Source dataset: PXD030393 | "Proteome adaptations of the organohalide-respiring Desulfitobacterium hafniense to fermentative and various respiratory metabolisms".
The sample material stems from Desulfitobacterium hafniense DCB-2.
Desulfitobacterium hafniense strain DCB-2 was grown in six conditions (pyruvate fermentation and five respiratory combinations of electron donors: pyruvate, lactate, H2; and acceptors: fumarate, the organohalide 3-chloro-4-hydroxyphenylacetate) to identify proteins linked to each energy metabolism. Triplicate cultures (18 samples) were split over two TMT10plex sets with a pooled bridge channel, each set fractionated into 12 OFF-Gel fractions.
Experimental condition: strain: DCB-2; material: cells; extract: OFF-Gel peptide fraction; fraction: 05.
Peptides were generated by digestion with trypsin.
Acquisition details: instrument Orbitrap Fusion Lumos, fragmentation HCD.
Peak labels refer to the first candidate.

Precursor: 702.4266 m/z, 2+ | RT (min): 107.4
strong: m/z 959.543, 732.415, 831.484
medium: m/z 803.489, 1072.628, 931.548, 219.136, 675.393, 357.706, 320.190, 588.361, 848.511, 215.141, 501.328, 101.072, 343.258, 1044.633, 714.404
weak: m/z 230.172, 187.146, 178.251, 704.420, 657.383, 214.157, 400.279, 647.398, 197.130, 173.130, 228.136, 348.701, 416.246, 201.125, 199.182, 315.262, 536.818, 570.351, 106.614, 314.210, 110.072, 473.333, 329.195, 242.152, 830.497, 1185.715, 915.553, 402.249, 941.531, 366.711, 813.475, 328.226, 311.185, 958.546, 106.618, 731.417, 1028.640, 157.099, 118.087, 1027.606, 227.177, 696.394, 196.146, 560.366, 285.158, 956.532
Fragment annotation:
mz,ion
118.09,y1
219.14,y2
343.26,b1
400.28,b2
501.33,b3
588.36,b4
675.39,b5
732.42,b6
831.48,b7
959.54,b8
1072.63,b9
1185.72,b10
201.13,y2-H2O
314.21,y3-H2O
570.35,b4-H2O
657.38,b5-H2O
714.40,b6-H2O
813.48,b7-H2O
941.53,b8-H2O
315.26,a1
473.33,a3
560.37,a4
647.40,a5
704.42,a6
803.49,a7
931.55,a8
1044.63,a9
157.10,internal GV
187.15,internal IT-CO
197.13,internal IT-H2O
199.18,internal II-CO
214.16,internal QI-CO
215.14,internal IT
227.18,internal II
228.14,internal VQ
242.15,internal QI
285.16,internal GVQ
328.23,internal IIT
101.07,Q immonium
230.17,intact tag
Best match: (tmt)-LGTSSGVQIITV
Estimated probability: 99%
Runners-up: none close
Calculated mass: 1402.8234 Da; Precursor mass error: +10.8 ppm; Explained intensity: 87%; Backbone bonds with an ion: 11 of 11; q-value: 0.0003; Precursor neutral mass: 1402.839 Da; Order taken from the database: none